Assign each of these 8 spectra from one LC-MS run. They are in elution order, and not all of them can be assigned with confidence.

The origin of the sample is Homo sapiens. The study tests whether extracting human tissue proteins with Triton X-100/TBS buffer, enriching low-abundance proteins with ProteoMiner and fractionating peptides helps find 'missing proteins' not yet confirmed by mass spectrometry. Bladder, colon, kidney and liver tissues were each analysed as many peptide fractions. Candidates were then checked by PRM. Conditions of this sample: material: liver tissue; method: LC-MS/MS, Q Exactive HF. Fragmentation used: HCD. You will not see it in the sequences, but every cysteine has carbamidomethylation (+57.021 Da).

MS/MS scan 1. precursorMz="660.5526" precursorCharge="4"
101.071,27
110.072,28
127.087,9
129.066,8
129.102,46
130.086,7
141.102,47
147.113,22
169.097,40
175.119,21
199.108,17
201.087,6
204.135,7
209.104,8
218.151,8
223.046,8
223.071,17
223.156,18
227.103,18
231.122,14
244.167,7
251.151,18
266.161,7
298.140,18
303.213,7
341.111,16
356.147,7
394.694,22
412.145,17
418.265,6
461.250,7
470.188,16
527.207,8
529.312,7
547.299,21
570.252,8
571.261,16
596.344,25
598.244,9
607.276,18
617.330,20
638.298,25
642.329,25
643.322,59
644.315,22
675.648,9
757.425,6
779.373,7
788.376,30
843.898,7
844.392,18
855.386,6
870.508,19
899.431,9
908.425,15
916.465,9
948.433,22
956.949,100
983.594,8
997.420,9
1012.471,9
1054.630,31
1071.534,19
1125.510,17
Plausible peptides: {"PAEGDGAQPEETPRDGDKPEETQGK isolated at M+1": 0.90}
Modifications: none
Calculated monoisotopic mass: 2637.1790 Da
Taxon: Homo sapiens
Observed mass: 2638.181 Da (M+1 peak)
Order taken from the database: P1-A2, G4-D5, T12-D17, P19-Q23
Ions assigned: imm. Q (101.071), y1-H2O (129.102), y1-NH3 (130.086), a2 (141.102), y1 (147.113), b2 (169.097), y2 (204.135), b3 (298.140), PEE internal (356.147), y7++ (394.694), b5 (470.188), b6 (527.207), a7 (570.252), a7 isotope (571.261), b7 (598.244), y17+++ (638.298), y14++ (779.373), y7 (788.376), y15++ (843.898), y15++ isotope (844.392), y8-NH3 (899.431), y16++ (908.425), y8 (916.465), y17-NH3++ (948.433), y17++ (956.949), y18-NH3++ (1012.471)

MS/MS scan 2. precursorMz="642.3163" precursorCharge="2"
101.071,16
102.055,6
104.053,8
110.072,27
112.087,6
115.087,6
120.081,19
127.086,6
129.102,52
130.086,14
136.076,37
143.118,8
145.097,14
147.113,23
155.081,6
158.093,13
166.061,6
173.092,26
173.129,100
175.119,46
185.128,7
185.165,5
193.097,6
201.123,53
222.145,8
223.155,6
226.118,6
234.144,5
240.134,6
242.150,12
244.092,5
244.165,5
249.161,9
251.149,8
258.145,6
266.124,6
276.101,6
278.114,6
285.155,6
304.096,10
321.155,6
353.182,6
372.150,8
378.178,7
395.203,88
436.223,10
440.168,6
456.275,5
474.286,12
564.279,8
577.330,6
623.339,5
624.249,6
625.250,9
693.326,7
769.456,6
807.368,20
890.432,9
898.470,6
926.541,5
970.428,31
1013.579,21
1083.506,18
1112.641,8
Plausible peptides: {"TVIYNEQMASK": 0.99}
Modifications: none
Calculated monoisotopic mass: 1282.6227 Da
Taxon: Homo sapiens
Observed mass: 1282.618 Da
Order taken from the database: T1-V2, M8-A9
Ions assigned: imm. Q (101.071), imm. E (102.055), imm. M (104.053), y1-H2O (129.102), y1-NH3 (130.086), imm. Y (136.076), y1 (147.113), a2 (173.129), b2 (201.123), y2 (234.144), NEQ internal (372.150), y4 (436.223), y5 (564.279), y6 (693.326), y7 (807.368), y8 (970.428), y9 (1083.506)

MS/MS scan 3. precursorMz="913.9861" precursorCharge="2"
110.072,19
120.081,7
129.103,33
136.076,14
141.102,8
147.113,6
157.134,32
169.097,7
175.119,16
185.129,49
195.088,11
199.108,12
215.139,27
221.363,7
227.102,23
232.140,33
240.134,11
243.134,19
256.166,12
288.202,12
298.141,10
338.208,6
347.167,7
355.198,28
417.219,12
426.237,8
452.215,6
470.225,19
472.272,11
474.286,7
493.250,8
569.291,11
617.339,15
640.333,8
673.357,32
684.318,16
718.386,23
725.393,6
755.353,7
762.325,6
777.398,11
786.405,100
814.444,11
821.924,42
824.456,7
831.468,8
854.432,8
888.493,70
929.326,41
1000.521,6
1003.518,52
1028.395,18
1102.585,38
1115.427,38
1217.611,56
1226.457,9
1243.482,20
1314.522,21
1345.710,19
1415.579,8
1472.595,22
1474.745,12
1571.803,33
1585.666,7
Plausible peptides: {"AIAPEKDVDGLTSINAGR": 0.99}
Modifications: none
Calculated monoisotopic mass: 1825.9534 Da
Observed mass: 1825.958 Da
Order taken from the database: A1-I2, S13-I14, N15-A16
Ions assigned: AP-CO internal (141.102), a2 (157.134), AP internal (169.097), y1 (175.119), b2 (185.129), PE-CO internal (199.108), LT internal (215.139), PE internal (227.102), y2 (232.140), b3 (256.166), APE internal (298.141), PEK internal (355.198), y4 (417.219), APEK internal (426.237), PEKD internal (470.225), PEKDV internal (569.291), y6 (617.339), b13-H2O++ (640.333), y13++ (673.357), PEKDVD internal (684.318), y7 (718.386), y15-H2O++ (777.398), y15++ (786.405), y8-NH3 (814.444), y16++ (821.924), b8 (824.456), y8 (831.468), y9 (888.493), y10 (1003.518), y11 (1102.585), y12 (1217.611), y13 (1345.710), y14 (1474.745), y15 (1571.803)

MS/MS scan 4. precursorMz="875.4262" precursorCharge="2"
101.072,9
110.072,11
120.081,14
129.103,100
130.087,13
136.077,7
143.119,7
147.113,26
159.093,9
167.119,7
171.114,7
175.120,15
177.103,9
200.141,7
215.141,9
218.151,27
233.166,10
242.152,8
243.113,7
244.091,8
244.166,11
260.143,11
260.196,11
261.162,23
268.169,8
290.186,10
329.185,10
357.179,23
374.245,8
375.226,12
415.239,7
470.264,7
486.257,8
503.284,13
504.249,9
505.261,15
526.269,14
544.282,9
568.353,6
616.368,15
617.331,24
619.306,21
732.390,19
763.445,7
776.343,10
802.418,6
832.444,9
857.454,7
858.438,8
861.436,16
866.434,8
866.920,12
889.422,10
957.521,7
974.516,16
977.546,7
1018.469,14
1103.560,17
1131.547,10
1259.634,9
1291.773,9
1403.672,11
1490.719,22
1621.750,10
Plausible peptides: {"KMSGGWELELNGTEAK": 0.99}
Modifications: none
Calculated monoisotopic mass: 1748.8403 Da
Taxon: Homo sapiens
Observed mass: 1748.838 Da
Order taken from the database: S3-W6, G12-T13
Ions assigned: y1-H2O (129.103), y1-NH3 (130.087), y1 (147.113), imm. W (159.093), y2-H2O (200.141), y2 (218.151), b2-NH3 (243.113), b2 (260.143), y3-H2O (329.185), ELN internal (357.179), LELN internal (470.264), y5 (505.261), y6 (619.306), y7 (732.390), b7 (776.343), y8 (861.436), prec-H2O++ (866.434), prec-NH3++ (866.920), b8 (889.422), y9 (974.516), b9 (1018.469), y10 (1103.560), b10 (1131.547), b13 (1403.672), y14 (1490.719), y15 (1621.750)

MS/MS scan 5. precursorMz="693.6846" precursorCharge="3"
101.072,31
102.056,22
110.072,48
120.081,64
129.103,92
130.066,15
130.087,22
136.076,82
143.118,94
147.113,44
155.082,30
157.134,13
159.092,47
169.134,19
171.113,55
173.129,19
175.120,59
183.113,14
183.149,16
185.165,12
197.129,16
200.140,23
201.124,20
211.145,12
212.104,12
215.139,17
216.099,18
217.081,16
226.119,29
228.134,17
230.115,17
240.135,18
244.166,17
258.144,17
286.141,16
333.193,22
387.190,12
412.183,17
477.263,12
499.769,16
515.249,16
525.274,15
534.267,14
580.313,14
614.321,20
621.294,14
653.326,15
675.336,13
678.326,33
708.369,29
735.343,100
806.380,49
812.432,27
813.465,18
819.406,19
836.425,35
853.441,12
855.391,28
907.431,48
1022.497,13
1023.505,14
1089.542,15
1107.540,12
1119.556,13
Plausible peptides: {"AVDTQVGTVTSLTAGGSGGSWK": 0.99}
Modifications: none
Calculated monoisotopic mass: 2078.0280 Da
Taxon: Homo sapiens
Observed mass: 2078.032 Da
Order taken from the database: A1-V2, G7-T10, S11-L12, G18-S20
Ions assigned: imm. Q (101.072), y1-H2O (129.103), y1-NH3 (130.087), a2 (143.118), y1 (147.113), imm. W (159.092), b2 (171.113), TAG-H2O internal (212.104), TAG internal (230.115), a3 (258.144), b3 (286.141), y2 (333.193), b4 (387.190), b5 (515.249), y5 (534.267), b6 (614.321), y6 (621.294), b7-H2O (653.326), y7 (678.326), y8 (735.343), y9 (806.380), b9-H2O (853.441), y10 (907.431), y12-H2O (1089.542), y12 (1107.540)

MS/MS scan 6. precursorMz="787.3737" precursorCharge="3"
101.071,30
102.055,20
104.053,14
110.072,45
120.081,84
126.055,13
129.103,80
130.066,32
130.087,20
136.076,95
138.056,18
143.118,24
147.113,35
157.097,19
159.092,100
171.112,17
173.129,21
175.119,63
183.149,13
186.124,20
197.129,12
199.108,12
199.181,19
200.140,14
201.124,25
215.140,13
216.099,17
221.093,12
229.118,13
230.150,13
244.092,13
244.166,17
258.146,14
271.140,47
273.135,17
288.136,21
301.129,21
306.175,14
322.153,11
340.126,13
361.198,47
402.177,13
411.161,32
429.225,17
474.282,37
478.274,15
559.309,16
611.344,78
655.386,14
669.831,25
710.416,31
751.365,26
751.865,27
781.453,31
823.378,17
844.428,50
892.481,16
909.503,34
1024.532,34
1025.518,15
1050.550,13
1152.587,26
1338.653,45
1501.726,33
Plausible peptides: {"VGNWNTWYGEQDQAVHLWR isolated at M+1": 0.90}
Modifications: none
Calculated monoisotopic mass: 2358.0930 Da
Taxon: Homo sapiens
Observed mass: 2359.099 Da (M+1 peak)
Order taken from the database: V1-G2, W4-W7, G9-E10
Ions assigned: imm. Q (101.071), imm. E (102.055), imm. H (110.072), a2 (129.103), imm. Y (136.076), AV-CO internal (143.118), b2 (157.097), imm. W (159.092), AV internal (171.112), y1 (175.119), NT internal (216.099), YG internal (221.093), QD internal (244.092), b3 (271.140), NW-CO internal (273.135), TW internal (288.136), NW internal (301.129), y4++ (306.175), y2 (361.198), WNT internal (402.177), y3 (474.282), y4 (611.344), y11++ (669.831), y5 (710.416), y12++ (751.365), y12++ isotope (751.865), y6 (781.453), y7-NH3 (892.481), y7 (909.503), y8 (1024.532), y9 (1152.587), y11 (1338.653), y12 (1501.726)

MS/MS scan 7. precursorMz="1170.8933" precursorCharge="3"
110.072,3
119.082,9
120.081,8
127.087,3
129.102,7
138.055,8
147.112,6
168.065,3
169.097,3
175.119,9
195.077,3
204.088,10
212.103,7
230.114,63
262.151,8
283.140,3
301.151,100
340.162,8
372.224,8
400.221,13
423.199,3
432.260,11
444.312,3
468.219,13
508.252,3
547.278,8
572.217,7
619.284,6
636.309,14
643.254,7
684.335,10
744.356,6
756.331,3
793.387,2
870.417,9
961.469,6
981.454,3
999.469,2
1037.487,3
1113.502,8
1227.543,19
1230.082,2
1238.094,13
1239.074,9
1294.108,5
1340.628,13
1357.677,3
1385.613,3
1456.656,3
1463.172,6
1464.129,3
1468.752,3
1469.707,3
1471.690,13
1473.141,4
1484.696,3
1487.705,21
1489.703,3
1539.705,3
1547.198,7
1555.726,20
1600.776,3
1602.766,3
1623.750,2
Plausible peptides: {"TQAVPAPNQQPEVFCNQIFINNEWHDAVSR isolated at M+1": 0.90}
Modifications: only the fixed ones
Calculated monoisotopic mass: 3508.6582 Da
Taxon: Homo sapiens
Observed mass: 3509.658 Da (M+1 peak)
Order taken from the database: T1-Q2, P5-A6, P7-Q10, P11-Q17, A27-V28
Ions assigned: imm. H (110.072), imm. F (120.081), PA internal (169.097), y1 (175.119), b2-H2O (212.103), b2 (230.114), y2 (262.151), b3-H2O (283.140), b3 (301.151), PNQ internal (340.162), a4 (372.224), b4 (400.221), HDAV internal (423.199), y4 (432.260), PNQQ internal (468.219), PAPNQ internal (508.252), y5 (547.278), PAPNQQ internal (636.309), y6 (684.335), y12++ (744.356), y7 (870.417), y8-H2O (981.454), y8 (999.469), y9 (1113.502), y10 (1227.543), y20++ (1238.094), y11 (1340.628), y24-NH3++ (1463.172), y12-H2O (1469.707), y24++ (1471.690), y12 (1487.705), b26++ (1539.705), y26-NH3++ (1547.198), y26++ (1555.726), y13 (1600.776)

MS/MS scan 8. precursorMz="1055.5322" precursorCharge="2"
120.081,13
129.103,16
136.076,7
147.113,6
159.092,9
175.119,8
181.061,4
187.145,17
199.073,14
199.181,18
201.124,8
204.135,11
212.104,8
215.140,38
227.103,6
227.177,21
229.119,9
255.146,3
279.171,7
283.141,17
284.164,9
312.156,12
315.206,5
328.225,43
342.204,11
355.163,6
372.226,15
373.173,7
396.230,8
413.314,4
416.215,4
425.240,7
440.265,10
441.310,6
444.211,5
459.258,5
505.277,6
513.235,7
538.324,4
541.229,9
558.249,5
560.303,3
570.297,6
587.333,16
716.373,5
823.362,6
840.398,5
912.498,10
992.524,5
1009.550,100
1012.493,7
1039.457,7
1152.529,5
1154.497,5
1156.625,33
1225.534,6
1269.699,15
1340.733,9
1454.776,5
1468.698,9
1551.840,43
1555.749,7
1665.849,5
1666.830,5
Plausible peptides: {"SGIDAN[Deamidated]PNALFPPVEFPAPR": 0.50, "SGIDANPNALFPPVEFPAPR isolated at M+1": 0.45}
The extra dalton could be deamidation or an isotope peak.
Taxon: Homo sapiens
Observed mass: 2109.050 Da
Ions assigned for the leading candidate: imm. F (120.081), y1 (175.119), ID-CO internal (201.124), PN internal (212.104), ID internal (229.119), y2-NH3 (255.146), PNA internal (283.141), b4-H2O (355.163), b4 (373.173), a5 (416.215), y4 (440.265), b5 (444.211), b6-H2O (541.229), y5-NH3 (570.297), y5 (587.333), y6 (716.373), b9-H2O (823.362), y8 (912.498), y9-NH3 (992.524), y9 (1009.550), y10 (1156.625), y11 (1269.699), y12 (1340.733), y13 (1454.776), y14 (1551.840)